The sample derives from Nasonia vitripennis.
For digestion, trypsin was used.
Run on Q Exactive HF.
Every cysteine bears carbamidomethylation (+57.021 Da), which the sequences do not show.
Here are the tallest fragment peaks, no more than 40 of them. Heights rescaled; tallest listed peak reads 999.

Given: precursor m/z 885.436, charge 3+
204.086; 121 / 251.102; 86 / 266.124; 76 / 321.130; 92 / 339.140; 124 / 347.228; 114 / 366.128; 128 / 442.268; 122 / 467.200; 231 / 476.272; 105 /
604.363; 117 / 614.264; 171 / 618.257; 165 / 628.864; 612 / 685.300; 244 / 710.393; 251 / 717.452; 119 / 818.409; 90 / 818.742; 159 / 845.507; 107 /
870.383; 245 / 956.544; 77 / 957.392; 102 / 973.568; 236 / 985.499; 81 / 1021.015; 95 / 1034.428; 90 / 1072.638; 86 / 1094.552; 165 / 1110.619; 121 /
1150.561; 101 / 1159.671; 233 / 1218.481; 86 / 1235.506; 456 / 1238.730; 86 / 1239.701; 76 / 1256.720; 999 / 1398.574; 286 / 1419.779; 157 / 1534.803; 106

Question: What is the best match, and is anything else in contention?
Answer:
* NSHQFAGQSYDYPSVQQLKESIK (firm, 99%)

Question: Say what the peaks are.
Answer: y_3 = 347.23 | y_4 = 476.27 | y_5 = 604.36 | y_6 = 717.45 | y_7 = 845.51 | y_8 = 973.57 | y_9 = 1072.64 | y_10 = 1159.67 | y_11 = 1256.72 | y_11^2+ = 628.86 | y_12 = 1419.78 | y_12^2+ = 710.39 | y_13 = 1534.80 | y_17^2+ = 985.50 | y_18^2+ = 1021.02 | y_19^2+ = 1094.55 | y_21^3+ = 818.41 | b_3 = 339.14 | b_4 = 467.20 | b_5 = 614.26 | b_6 = 685.30 | b_8 = 870.38 | b_11 = 1235.51 | b_11^2+ = 618.26 | b_12 = 1398.57 | y_8-NH3 = 956.54 | y_11-NH3 = 1239.70 | b_3-H2O = 321.13 | b_11-NH3 = 1218.48 | internal-SY = 251.10 | internal-HQ = 266.12 | internal-SYD = 366.13 | y_21^3+ iso1 = 818.74